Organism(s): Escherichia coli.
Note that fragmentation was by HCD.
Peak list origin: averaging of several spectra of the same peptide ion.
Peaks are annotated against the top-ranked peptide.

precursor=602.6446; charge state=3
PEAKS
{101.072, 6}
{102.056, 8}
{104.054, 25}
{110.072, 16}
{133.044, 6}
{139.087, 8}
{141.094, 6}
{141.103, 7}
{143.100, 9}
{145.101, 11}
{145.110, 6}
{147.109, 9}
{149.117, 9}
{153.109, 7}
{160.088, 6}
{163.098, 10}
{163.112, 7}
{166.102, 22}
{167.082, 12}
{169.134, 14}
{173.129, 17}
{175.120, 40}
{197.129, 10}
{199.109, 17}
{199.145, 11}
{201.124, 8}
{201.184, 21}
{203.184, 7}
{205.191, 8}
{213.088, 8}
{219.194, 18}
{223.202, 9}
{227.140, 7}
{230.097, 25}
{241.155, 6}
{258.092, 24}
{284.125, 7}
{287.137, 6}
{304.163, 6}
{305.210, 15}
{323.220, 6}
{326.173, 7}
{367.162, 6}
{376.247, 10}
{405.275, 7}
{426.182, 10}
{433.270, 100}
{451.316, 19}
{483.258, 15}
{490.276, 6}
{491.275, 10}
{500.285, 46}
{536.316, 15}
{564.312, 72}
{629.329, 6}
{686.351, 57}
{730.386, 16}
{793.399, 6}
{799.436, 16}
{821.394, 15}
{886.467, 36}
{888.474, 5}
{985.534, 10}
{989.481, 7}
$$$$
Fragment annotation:
101.072,Imm-Q
102.056,Imm-E
104.054,Imm-M
133.044,Imm-C(cam)
169.134,PV-CO internal
173.129,SL-CO internal
175.120,y1
197.129,PV internal
201.124,SL internal
230.097,PC(cam)-CO internal
258.092,PC(cam) internal
284.125,GEP internal
287.137,y2-NH3
304.163,y2
305.210,whole tag
326.173,EPV internal
405.275,a1
433.270,b1
483.258,y4-NH3
500.285,y4
536.316,a2
564.312,b2
629.329,y5
686.351,y6
793.399,a4
799.436,y7
821.394,b4
886.467,y8
985.534,y9
989.481,b6-H2O
Suggested sequence: (itraq8)-QMPC(cam)VSLGEPVER - 0.99
Molecular formula: C69[13C]7H128N21[15N]O24S2; Matched intensity: 64%; Bonds covered: 10 of 12; From protein: DNA-directed RNA polymerase subunit beta (rpoB, P0A8V2); Location: 767-779; Protein's organism: Escherichia coli; Order not shown by the fragments: P3-C4, P10-V11